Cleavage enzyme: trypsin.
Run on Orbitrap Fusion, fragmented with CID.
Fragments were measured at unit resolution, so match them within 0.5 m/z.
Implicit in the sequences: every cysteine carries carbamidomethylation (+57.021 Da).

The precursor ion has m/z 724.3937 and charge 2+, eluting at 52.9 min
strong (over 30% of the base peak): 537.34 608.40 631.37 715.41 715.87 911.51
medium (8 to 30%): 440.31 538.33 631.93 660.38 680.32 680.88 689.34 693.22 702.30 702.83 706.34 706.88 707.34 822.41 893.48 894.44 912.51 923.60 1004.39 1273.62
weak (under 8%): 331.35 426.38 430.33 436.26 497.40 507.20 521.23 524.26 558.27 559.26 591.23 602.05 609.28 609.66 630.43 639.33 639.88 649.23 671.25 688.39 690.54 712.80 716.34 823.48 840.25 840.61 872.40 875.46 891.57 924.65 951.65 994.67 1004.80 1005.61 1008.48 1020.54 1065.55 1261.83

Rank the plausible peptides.
SVPVAATVDAPPPAR
Estimated confidence: 0.99
Next best: none found

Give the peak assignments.
426.38: a5
436.26: b5-H2O
440.31: y4
497.40: a6
537.34: y5
538.33: y5 iso1
608.40: y6
609.28: y6 iso1
631.37: y13++
680.88: y14++
706.34: y7-NH3
707.34: b8-H2O
715.87: p-H2O++
822.41: y8
823.48: y8 iso1
840.61: b9
893.48: b10-H2O
894.44: b10-H2O iso1
911.51: b10
912.51: b10 iso1
923.60: y9
924.65: y9 iso1
994.67: y10
1008.48: b11
1065.55: y11
1261.83: y13
1273.62: b14

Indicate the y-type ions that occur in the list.
y4, y5, y6, y8, y9, y10, y11, y13 and y14.

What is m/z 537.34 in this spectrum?
m/z 537.34 = y5; the last 5 residues (PPPAR), charge 1+.

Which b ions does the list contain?
b9, b10, b11 and b14.

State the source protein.
Vesicle-fusing ATPase (AB1Y20_005178, A0AB34J5U5), residues 70 to 84.